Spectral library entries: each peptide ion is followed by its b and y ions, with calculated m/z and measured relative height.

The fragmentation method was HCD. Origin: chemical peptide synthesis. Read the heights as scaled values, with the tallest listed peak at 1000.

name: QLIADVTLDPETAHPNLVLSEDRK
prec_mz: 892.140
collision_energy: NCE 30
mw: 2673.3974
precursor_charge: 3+
mz_values: [147.11, 242.15, 303.21, 355.23, 418.24, 541.30, 634.32, 640.37, 654.36, 740.40, 747.40, 846.47, 853.45, 910.96, 959.55, 967.50, 1018.03, 1067.56, 1125.07, 1160.59, 1170.65, 1217.13, 1307.71, 1705.89]
intensity_values: [19, 331, 103, 176, 56, 19, 59, 20, 62, 52, 79, 67, 1000, 195, 23, 146, 308, 180, 126, 267, 475, 102, 101, 32]
assignment: ["y1", "b2", "y2", "b3", "y3", "b5", "y5", "b6", "y11++", "y13++", "y6", "y7", "y15++", "y16++", "y8", "y17++", "y18++", "y19++", "y20++", "y21++", "y10", "y22++", "y11", "y15"]

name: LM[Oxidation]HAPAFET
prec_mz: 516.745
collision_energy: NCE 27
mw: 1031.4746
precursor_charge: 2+
mz_values: [120.07, 249.11, 261.13, 283.64, 319.16, 392.69, 396.18, 398.19, 457.22, 469.22, 564.27, 566.28, 635.30, 637.31, 772.36, 784.38, 913.42, 919.40]
intensity_values: [786, 172, 42, 22, 113, 281, 53, 158, 549, 830, 94, 39, 14, 704, 29, 1000, 550, 18]
assignment: ["y1", "y2", "b2", "b5++", "b6++", "b7++", "y3", "b3", "b8++", "b4", "y5", "b5", "y6", "b6", "y7", "b7", "b8", "y8"]

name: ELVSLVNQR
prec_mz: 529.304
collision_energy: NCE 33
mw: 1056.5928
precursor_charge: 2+
mz_values: [175.12, 243.13, 258.65, 303.18, 315.19, 342.20, 358.71, 408.24, 417.22, 429.23, 516.29, 542.32, 629.37, 716.40, 815.47, 928.56]
intensity_values: [45, 313, 4, 33, 10, 28, 8, 7, 222, 13, 419, 5, 246, 1000, 457, 8]
assignment: ["y1", "b2", "y4++", "y2", "y5++", "b3", "y6++", "y7++", "y3", "b4", "y4", "b5", "y5", "y6", "y7", "y8"]

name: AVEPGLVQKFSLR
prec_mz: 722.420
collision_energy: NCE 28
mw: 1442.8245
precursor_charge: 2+
mz_values: [171.11, 175.12, 288.20, 300.16, 375.24, 397.21, 439.27, 454.23, 495.81, 522.30, 524.32, 567.31, 572.85, 637.37, 650.40, 666.38, 686.90, 778.46, 794.44, 877.53, 990.61, 1047.63, 1069.60, 1144.68, 1273.73]
intensity_values: [140, 26, 7, 40, 22, 4, 4, 7, 13, 44, 25, 24, 1000, 139, 48, 15, 13, 101, 6, 86, 19, 40, 11, 266, 37]
assignment: ["b2", "y1", "y2", "b3", "y3", "b4", "y7++", "b5", "y8++", "y4", "y9++", "b6", "y10++", "y11++", "y5", "b7", "y12++", "y6", "b8", "y7", "y8", "y9", "b10", "y10", "y11"]

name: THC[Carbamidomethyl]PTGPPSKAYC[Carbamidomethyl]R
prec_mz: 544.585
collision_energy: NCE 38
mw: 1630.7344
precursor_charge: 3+
mz_values: [175.12, 239.11, 327.64, 335.15, 349.18, 376.16, 392.69, 399.14, 441.22, 489.74, 496.20, 498.21, 518.26, 568.78, 569.25, 617.31, 654.27, 697.35, 751.32, 784.38, 881.43, 935.40, 978.48, 1035.50, 1136.55, 1233.60]
intensity_values: [136, 967, 19, 69, 19, 39, 14, 537, 142, 485, 14, 190, 215, 198, 534, 317, 319, 328, 18, 367, 1000, 12, 276, 289, 172, 23]
assignment: ["y1", "b2", "b6++", "y2", "y5++", "b7++", "y6++", "b3", "y7++", "y8++", "b4", "y3", "y9++", "y10++", "y4", "y11++", "b6", "y5", "b7", "y6", "y7", "b9", "y8", "y9", "y10", "y11"]

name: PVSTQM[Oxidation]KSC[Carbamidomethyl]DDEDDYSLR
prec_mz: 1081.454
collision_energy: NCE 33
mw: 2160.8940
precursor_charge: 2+
mz_values: [175.12, 197.13, 284.16, 288.20, 375.24, 385.21, 513.27, 538.30, 653.33, 660.30, 751.81, 768.35, 788.40, 825.32, 875.43, 889.35, 897.39, 939.88, 983.39, 1012.42, 1032.93, 1127.45, 1150.49, 1265.51, 1287.48, 1374.51, 1502.61]
intensity_values: [266, 269, 221, 30, 213, 123, 251, 1000, 580, 57, 49, 184, 160, 51, 41, 30, 500, 141, 566, 588, 198, 261, 96, 57, 398, 974, 297]
assignment: ["y1", "b2", "b3", "y2", "y3", "b4", "b5", "y4", "y5", "b6", "y12++", "y6", "b7", "y13++", "b8", "y14++", "y7", "y15++", "y16++", "y8", "y17++", "y9", "b10", "b11", "y10", "y11", "y12"]

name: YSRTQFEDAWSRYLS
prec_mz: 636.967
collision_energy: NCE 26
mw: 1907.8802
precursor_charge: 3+
mz_values: [106.05, 219.13, 251.10, 318.66, 392.19, 406.21, 407.20, 441.73, 456.71, 514.23, 538.30, 549.75, 625.33, 642.79, 686.30, 764.35, 783.38, 811.41, 829.90, 845.88, 873.42, 882.45, 902.43, 912.42, 997.47, 1027.45, 1098.49, 1126.52]
intensity_values: [219, 132, 35, 67, 80, 271, 63, 32, 247, 643, 143, 240, 1000, 102, 32, 581, 178, 861, 30, 992, 42, 220, 582, 145, 383, 212, 418, 86]
assignment: ["y1", "y2", "b2", "b5++", "b6++", "y6++", "b3", "y7++", "b7++", "b8++", "y4", "b9++", "y5", "b10++", "b11++", "b12++", "b6", "y6", "y13++", "b13++", "y14++", "y7", "b14++", "b7", "y8", "b8", "b9", "y9"]

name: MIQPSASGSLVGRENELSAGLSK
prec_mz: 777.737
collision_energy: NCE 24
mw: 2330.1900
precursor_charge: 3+
mz_values: [147.11, 234.14, 245.13, 373.19, 459.75, 470.24, 562.32, 630.83, 680.36, 780.42, 808.93, 852.45, 887.97, 931.48, 972.48, 980.01, 1044.04, 1100.58]
intensity_values: [13, 11, 116, 220, 7, 8, 8, 27, 26, 14, 56, 64, 14, 29, 17, 1000, 129, 11]
assignment: ["y1", "y2", "b2", "b3", "y9++", "b4", "y6", "y12++", "y13++", "y15++", "y16++", "y17++", "y18++", "y19++", "b10", "y20++", "y21++", "y22++"]

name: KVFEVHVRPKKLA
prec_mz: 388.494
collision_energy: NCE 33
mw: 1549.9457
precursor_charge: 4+
mz_values: [203.14, 228.17, 316.87, 331.23, 349.90, 406.28, 441.93, 474.81, 474.96, 504.28, 524.34, 556.38, 588.86, 603.35, 610.87, 662.40, 712.48, 811.55, 948.61]
intensity_values: [295, 84, 340, 166, 163, 332, 188, 1000, 44, 67, 656, 117, 627, 54, 106, 765, 242, 323, 174]
assignment: ["y2", "b2", "y8+++", "y3", "y9+++", "y7++", "y11+++", "y8++", "y12+++", "b4", "y9++", "y5", "y10++", "b5", "b10++", "y11++", "y6", "y7", "y8"]

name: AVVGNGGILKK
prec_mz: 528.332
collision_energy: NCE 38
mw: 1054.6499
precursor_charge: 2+
mz_values: [147.11, 171.11, 275.21, 388.29, 443.28, 615.42, 786.48, 885.55]
intensity_values: [1000, 410, 251, 127, 69, 127, 346, 228]
assignment: ["y1", "b2", "y2", "y3", "y9++", "y6", "y8", "y9"]

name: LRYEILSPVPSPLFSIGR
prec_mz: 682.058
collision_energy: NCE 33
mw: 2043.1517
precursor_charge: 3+
mz_values: [175.12, 217.13, 345.22, 395.23, 432.26, 433.26, 438.25, 438.75, 486.78, 487.28, 562.30, 579.32, 675.38, 692.41, 788.47, 789.46, 875.50, 876.49, 972.55, 973.55, 1071.62, 1072.61, 1169.67]
intensity_values: [67, 19, 22, 336, 67, 18, 33, 55, 108, 263, 64, 221, 108, 76, 149, 425, 343, 271, 34, 1000, 358, 213, 37]
assignment: ["y1", "b3++", "y3", "y7++", "y4", "b3", "b7++", "y8++", "b8++", "y9++", "b4", "y5", "b5", "y6", "b6", "y7", "b7", "y8", "b8", "y9", "b9", "y10", "y11"]

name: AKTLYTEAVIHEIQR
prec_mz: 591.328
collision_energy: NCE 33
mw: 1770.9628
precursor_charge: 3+
mz_values: [175.12, 200.14, 301.19, 303.18, 341.69, 398.23, 404.22, 414.27, 416.26, 447.76, 483.28, 545.30, 547.80, 577.33, 598.33, 614.34, 678.38, 679.86, 682.36, 736.40, 786.92, 795.45, 850.97, 878.46, 894.52, 965.55, 977.53, 1090.61, 1094.60, 1195.64, 1358.71, 1471.79]
intensity_values: [235, 615, 146, 94, 313, 129, 26, 53, 208, 46, 161, 458, 105, 29, 379, 17, 22, 555, 1000, 297, 466, 759, 16, 80, 328, 334, 54, 19, 239, 289, 141, 13]
assignment: ["y1", "b2", "b3", "y2", "y5++", "y6++", "b7++", "b4", "y3", "y7++", "y8++", "y4", "y9++", "b5", "y10++", "b11++", "b6", "y11++", "y5", "y12++", "y13++", "y6", "y14++", "b8", "y7", "y8", "b9", "b10", "y9", "y10", "y11", "y12"]